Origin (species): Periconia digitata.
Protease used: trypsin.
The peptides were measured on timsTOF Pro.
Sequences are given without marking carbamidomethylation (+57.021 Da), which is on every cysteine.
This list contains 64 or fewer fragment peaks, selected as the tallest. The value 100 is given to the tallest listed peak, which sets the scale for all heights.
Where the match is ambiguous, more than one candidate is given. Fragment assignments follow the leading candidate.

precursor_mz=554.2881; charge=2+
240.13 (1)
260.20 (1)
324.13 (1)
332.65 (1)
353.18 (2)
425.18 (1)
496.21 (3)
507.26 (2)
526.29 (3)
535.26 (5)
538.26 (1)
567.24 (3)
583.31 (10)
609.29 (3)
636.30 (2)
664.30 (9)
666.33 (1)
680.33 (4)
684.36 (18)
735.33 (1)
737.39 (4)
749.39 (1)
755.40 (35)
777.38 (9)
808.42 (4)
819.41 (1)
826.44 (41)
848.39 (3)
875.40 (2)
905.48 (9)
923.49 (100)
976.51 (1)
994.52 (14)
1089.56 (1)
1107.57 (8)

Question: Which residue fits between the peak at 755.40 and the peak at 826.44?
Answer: Gap 71.04: alanine (A), residue mass 71.04.

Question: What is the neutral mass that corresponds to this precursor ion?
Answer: A neutral mass of 1106.562 Da follows from (m/z − 1.00728) × 2.

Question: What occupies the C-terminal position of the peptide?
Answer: K (lysine).

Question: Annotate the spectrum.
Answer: 240.13 (internal-APA) | 260.20 (y2) | 324.13 (internal-GHE) | 353.18 (b4) | 526.29 (y4) | 535.26 (internal-PAATGH) | 583.31 (y5) | 684.36 (y6) | 737.39 (y7-H2O) | 755.40 (y7) | 808.42 (y8-H2O) | 826.44 (y8) | 848.39 (b9) | 905.48 (y9-H2O) | 923.49 (y9) | 976.51 (y10-H2O) | 994.52 (y10) | 1107.57 (precursor)

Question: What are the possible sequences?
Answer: (ac)-AAPAATGHELK, probability 99%

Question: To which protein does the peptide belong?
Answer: CRAL-TRIO domain-containing protein (PDIGIT_LOCUS12139, A0A9W4UQL7), residues 2 to 12.

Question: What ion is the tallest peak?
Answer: What appears at m/z 923.49 is y9, namely the last 9 residues (PAATGHELK), charge 1+.

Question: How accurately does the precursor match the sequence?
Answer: The calculated m/z is 554.2933, so the error is -9.4 ppm.